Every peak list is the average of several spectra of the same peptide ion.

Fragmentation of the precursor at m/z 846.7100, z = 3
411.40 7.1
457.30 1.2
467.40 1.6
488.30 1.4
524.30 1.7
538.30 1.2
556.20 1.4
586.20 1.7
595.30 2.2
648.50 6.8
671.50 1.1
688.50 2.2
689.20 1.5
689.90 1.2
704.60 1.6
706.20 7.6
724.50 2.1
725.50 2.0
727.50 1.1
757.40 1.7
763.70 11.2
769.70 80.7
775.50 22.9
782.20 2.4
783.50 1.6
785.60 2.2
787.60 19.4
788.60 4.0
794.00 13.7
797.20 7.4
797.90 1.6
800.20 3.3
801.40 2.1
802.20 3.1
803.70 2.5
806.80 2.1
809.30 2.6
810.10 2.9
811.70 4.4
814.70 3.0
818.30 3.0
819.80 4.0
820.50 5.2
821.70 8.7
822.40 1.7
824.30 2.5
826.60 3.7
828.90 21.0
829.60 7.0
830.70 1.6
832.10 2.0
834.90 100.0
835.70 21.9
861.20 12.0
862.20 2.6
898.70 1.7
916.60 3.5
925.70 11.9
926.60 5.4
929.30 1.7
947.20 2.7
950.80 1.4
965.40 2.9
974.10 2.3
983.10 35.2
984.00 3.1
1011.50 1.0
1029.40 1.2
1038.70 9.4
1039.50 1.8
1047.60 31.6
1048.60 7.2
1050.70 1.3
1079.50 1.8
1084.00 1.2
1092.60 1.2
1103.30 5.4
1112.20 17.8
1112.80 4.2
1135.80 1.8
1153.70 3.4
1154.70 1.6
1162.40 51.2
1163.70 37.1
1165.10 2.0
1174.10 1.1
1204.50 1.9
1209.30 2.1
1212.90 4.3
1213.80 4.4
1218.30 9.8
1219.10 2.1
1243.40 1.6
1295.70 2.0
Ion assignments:
  1162.40 y19++
  983.10 y16++
  1047.60 y17++
  775.50 y19+++
  787.60 y13++
  1112.20 y18++
  861.20 y14++
  925.70 y15++
  1038.70 y17-H2O++
  821.70 y7
  648.50 y11++
  818.30 b7
  965.40 b8
  595.30 y5
  724.50 y6
Best hit: LTTEEDEFYDSEEEPEAIVHR
Match confidence: 99%
Competing matches: none close
Elemental formula: C109H160N26O44
Monoisotopic mass: 2537.1082 Da
Explained intensity: 33%
Backbone bonds with an ion: 11 of 20
Protein match: ATP-dependent helicase fft2 (fft2, O74842)
Position in protein: 373-393
Order taken from the database: L1-T2, Y9-D10, S11-E14, A17-R21

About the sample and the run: The sample under study is from Schizosaccharomyces pombe. Precursor fragmentation: CID. Fragment tolerance: 0.5 m/z.